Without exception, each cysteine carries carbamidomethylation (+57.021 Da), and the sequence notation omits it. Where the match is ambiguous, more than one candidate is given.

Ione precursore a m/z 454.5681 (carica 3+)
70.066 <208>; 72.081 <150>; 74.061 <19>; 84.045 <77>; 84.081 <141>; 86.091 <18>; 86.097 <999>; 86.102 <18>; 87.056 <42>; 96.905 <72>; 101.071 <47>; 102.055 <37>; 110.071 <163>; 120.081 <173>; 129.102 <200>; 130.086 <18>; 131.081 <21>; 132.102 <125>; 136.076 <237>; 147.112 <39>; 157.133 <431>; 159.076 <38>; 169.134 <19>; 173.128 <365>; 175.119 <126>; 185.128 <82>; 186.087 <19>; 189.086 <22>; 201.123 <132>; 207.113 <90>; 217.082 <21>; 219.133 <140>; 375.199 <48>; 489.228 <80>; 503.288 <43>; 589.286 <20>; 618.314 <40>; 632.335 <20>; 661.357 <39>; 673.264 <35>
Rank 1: ALSLSEEEKAER
ID confidence: confident, 99%
Modified residues: none | Formula: C56H96N16O23 | Error: -0.7 ppm | Bonds covered: 6 of 11 | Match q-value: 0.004 | Neutral mass: 1360.682 Da
Assignments:
70.066 <208> ?; 72.081 <150> ?; 74.061 <19> ?; 84.045 <77> E-H2O immonium; 84.081 <141> K-NH3 immonium; 86.091 <18> ?; 86.097 <999> L/I immonium; 86.102 <18> ?; 87.056 <42> ?; 96.905 <72> ?; 101.071 <47> ?; 102.055 <37> E immonium; 110.071 <163> ?; 120.081 <173> ?; 129.102 <200> ?; 130.086 <18> ?; 131.081 <21> ?; 132.102 <125> ?; 136.076 <237> ?; 147.112 <39> ?; 157.133 <431> a2; 159.076 <38> ?; 169.134 <19> ?; 173.128 <365> internal LS-CO; 175.119 <126> y1; 185.128 <82> b2; 186.087 <19> ?; 189.086 <22> internal SE-CO; 201.123 <132> internal LS; 207.113 <90> ?; 217.082 <21> internal SE; 219.133 <140> ?; 375.199 <48> y3; 489.228 <80> y8++; 503.288 <43> y4; 589.286 <20> y10++; 618.314 <40> ?; 632.335 <20> y5; 661.357 <39> ?; 673.264 <35> ?

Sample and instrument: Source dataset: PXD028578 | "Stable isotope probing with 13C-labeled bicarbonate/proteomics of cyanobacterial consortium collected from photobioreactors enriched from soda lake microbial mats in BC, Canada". Cell pellets lysed in SDT buffer with bead beating and heating; FASP tryptic digestion; nanoLC on 50 cm PepMap C18 column, 260 min gradient, Q Exactive Plus Orbitrap; 13C/12C of peptides by Calis-p. Sample details: organism: cyanobacterial consortium (Candidatus Phormidium alkaliphilum with heterotrophic bacteria); material: cell pellet; treatment: 13C-bicarbonate (2% 13C); setting: stirred photobioreactor, 16:8 h light:dark. enzyme=trypsin. Fragmentation: HCD.